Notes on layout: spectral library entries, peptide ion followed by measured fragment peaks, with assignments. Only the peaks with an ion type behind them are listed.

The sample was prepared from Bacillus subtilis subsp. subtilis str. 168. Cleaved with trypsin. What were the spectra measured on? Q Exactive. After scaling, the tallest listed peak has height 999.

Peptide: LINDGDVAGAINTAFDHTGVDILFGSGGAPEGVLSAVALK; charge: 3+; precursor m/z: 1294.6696
(147.114,100)(y1) (199.181,578)(a2) (227.176,244)(b2) (230.077,94)(internal-ND) (260.197,83)(y2)
(331.236,190)(y3) (341.219,86)(b3) (400.184,55)(internal-INDG) (402.126,267)(internal-NDGD) (430.305,98)(y4)
(456.247,94)(b4) (542.324,95)(y11^2+) (588.374,92)(y6) (610.287,88)(b6-H2O) (628.294,141)(b6)
(701.458,101)(y7) (710.338,60)(b7-NH3) (926.452,88)(b10) (1083.644,900)(y11) (1211.706,87)(y13)
(1268.721,168)(y14) (1355.753,102)(y15) (1412.781,522)(y16) (1422.240,79)(y29^2+) (1514.307,80)(y31^2+)
(1559.837,169)(y17) (1569.792,91)(y33-NH3^2+) (1627.854,110)(y34^2+) (1672.931,83)(y18) (1901.046,73)(y20)
(2843.439,169)(y29) (2956.521,201)(y30) (3084.600,999)(y32) (3155.645,804)(y33) (3426.753,114)(y36)
Conf.: 0.99

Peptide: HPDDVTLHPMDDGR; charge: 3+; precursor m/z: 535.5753
(110.072,999)(immonium H) (175.119,85)(y1) (213.087,32)(internal-PD) (215.118,13)(y2-NH3) (215.140,43)(internal-TL)
(232.141,270)(y2) (328.115,72)(internal-PDD) (332.135,29)(b3-H2O) (345.648,20)(y6^2+) (347.167,60)(y3)
(459.154,16)(internal-PMDD) (462.197,55)(y4) (528.229,13)(internal-PDDVT) (593.238,63)(y5) (647.282,29)(b6-H2O)
(673.260,13)(y6-NH3) (690.288,340)(y6) (760.368,34)(b7-H2O) (778.372,31)(b7) (827.345,33)(y7)
(940.440,19)(y8) (1041.483,20)(y9)
Conf.: 0.99